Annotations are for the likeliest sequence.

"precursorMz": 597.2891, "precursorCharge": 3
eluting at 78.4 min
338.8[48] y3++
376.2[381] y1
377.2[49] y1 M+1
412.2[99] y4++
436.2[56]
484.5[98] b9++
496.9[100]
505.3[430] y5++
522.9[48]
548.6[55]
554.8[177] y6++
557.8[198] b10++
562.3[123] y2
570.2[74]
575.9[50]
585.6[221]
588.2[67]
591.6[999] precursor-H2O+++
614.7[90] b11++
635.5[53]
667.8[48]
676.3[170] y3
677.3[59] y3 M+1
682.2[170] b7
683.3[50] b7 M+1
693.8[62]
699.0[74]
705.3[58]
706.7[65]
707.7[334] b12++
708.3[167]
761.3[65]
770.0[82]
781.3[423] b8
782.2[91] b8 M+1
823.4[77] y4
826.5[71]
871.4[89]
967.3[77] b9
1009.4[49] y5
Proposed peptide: HGTDDGVVWM(+15.99)NWK(+229.16)
Assignment confidence: high
Modifications: oxidation on M10 and a TMT 6/10/11-plex tag on K13
Molecular formula: C77[13C]4H117N20[15N]O23S
Mass error: -0.1 ppm
Intensity explained: 74%
Backbone bonds with an ion: 6 of 12
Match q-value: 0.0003
Protein match: Fibrinogen beta chain (FGB, P02675)
Protein positions: 459-471
Species: Homo sapiens
Measured neutral mass: 1788.845 Da

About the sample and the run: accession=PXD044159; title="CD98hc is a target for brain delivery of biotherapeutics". Derived from Homo sapiens. Enzyme used for proteolysis: trypsin. Fragmentation by CID; spectra measured on Orbitrap Fusion. Fragment masses are of low resolution, good to about 0.5 m/z.